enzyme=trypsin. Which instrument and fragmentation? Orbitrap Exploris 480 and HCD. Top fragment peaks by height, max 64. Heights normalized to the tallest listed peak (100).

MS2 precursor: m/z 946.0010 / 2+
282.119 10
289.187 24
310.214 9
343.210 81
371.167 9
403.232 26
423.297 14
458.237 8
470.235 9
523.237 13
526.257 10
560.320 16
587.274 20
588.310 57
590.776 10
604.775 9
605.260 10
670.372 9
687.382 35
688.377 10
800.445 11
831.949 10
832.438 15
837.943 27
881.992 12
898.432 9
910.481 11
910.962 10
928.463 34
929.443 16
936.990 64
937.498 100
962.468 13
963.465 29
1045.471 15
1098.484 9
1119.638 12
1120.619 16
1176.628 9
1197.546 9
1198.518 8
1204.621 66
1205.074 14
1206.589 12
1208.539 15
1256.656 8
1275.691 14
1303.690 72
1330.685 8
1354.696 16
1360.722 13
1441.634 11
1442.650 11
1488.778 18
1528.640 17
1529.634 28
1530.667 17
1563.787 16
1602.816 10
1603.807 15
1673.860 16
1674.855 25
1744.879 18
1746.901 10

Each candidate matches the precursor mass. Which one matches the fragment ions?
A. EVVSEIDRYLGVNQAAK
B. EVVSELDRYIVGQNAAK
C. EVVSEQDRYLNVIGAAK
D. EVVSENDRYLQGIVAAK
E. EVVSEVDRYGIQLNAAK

Answer: B, EVVSELDRYIVGQNAAK.

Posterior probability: 0.99
Matched peaks: y3 = 289.187; y4 = 403.232; y6 = 588.310; y7 = 687.382; y10 = 1119.638; y10^2+ = 560.320; y14 = 1563.787; y15^2+ = 831.949; b8 = 928.463; b10 = 1204.621; b11 = 1303.690; b12 = 1360.722; b13 = 1488.778; b14 = 1602.816; b15 = 1673.860; b16 = 1744.879; b5-H2O = 526.257; b8-H2O = 910.481; a10 = 1176.628; a11 = 1275.691; precursor-H2O^2+ = 936.990; precursor-NH3^2+ = 937.498; GQNA internal = 371.167; b14 isotope = 1603.807; b15 isotope = 1674.855